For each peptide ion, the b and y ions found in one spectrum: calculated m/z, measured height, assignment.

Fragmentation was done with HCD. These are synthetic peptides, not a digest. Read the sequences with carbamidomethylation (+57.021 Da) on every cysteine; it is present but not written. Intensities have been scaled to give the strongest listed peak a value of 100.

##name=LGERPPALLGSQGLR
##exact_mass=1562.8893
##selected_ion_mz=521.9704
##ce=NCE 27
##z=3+
peak_mz;Int.;Annotation
171.113;5;b2
175.119;2;y1
237.145;1;y4(2+)
277.158;2;b5(2+)
280.661;3;y5(2+)
288.203;1;y2
309.172;2;y6(2+)
325.685;1;b6(2+)
345.224;11;y3
361.203;8;b7(2+)
365.714;13;y7(2+)
417.745;23;b8(2+)
422.256;2;y8(2+)
456.257;3;b4
473.283;7;y4
474.287;11;b9(2+)
502.798;4;b10(2+)
546.314;1;b11(2+)
553.309;1;b5
554.827;2;y11(2+)
560.315;17;y5
610.343;1;b12(2+)
617.337;100;y6
632.878;2;y12(2+)
638.854;1;b13(2+)
697.399;9;y13(2+)
721.399;36;b7
725.910;32;y14(2+)
730.421;30;y7
834.483;72;b8
843.505;4;y8
914.542;1;y9
947.567;6;b9
1004.589;2;b10
1091.621;1;b11
//

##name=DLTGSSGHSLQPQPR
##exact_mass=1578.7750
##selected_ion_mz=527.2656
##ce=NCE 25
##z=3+
peak_mz;Int.;Annotation
175.119;1;y1
229.118;20;b2
249.145;2;y4(2+)
272.172;2;y2
330.166;6;b3
387.187;1;b4
400.230;1;y3
413.233;1;y7(2+)
481.762;2;y8(2+)
497.283;16;y4
510.273;2;y9(2+)
553.789;5;y10(2+)
597.305;9;y11(2+)
625.342;5;y5
625.815;46;y12(2+)
676.339;100;y13(2+)
738.426;2;y6
825.458;3;y7
955.448;1;b10
//

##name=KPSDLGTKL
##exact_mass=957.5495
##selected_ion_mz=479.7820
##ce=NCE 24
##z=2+
peak_mz;Int.;Annotation
132.102;15;y1
226.155;14;b2
260.197;18;y2
313.187;2;b3
361.245;3;y3
414.235;37;b8(2+)
415.735;32;y8(2+)
418.266;8;y4
428.214;31;b4
531.350;34;y5
541.298;6;b5
598.320;10;b6
646.377;3;y6
699.367;90;b7
733.409;21;y7
827.462;22;b8
830.462;100;y8
//

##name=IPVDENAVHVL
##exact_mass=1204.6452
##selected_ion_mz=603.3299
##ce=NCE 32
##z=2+
peak_mz;Int.;Annotation
132.102;11;y1
211.144;15;b2
231.170;10;y2
310.213;3;b3
368.229;25;y3
467.298;7;y4
488.248;22;b9(2+)
537.783;7;b10(2+)
546.788;100;y10(2+)
652.378;6;y6
739.362;6;b7
781.420;7;y7
838.430;11;b8
896.447;47;y8
975.489;3;b9
995.516;29;y9
1092.568;18;y10
//